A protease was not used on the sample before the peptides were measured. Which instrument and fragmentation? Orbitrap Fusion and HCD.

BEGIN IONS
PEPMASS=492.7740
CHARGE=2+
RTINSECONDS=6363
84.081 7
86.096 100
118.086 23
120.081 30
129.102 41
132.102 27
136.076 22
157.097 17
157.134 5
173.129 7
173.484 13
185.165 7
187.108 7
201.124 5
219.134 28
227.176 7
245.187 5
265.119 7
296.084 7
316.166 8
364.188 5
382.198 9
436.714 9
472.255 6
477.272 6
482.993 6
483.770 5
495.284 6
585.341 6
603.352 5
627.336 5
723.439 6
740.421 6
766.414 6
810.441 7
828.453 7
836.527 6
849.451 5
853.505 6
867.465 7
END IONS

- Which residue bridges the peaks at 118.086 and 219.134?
  Here the gap is 101.048, a match for threonine (T) with its residue mass of 101.048.

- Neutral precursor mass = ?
  That works out to 983.533 Da: (m/z − 1.00728) × 2.

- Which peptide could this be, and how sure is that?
  GVFSVLYTV
Est. probability: 0.99
Close rivals: none close

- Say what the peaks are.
  * 86.10 = L/I immonium
* 118.09 = y1+
* 120.08 = F immonium
* 129.10 = a2+
* 136.08 = Y immonium
* 157.10 = b2+
* 187.11 = int SV
* 201.12 = y2-H2O+
* 219.13 = y2+
* 265.12 = int YT
* 364.19 = y3-H2O+
* 382.20 = y3+
* 472.26 = b5-H2O+
* 477.27 = y4-H2O+
* 483.77 = prec-H2O++
* 495.28 = y4+
* 585.34 = b6-H2O+
* 603.35 = b6+
* 766.41 = b7+
* 810.44 = y7-H2O+
* 828.45 = y7+
* 849.45 = b8-H2O+
* 867.47 = b8+

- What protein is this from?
  Frizzled-7 (FZD7, O75084), residues 472 to 480; the same sequence is also encoded elsewhere (other genes: 3).

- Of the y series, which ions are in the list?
  y1, y2, y3, y4 and y7.

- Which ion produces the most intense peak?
  The peak at m/z 86.096 belongs to L/I immonium, i.e. the immonium ion of leucine or isoleucine.

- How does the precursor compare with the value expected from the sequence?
  We calculate m/z 492.7737, so the error is +0.7 ppm.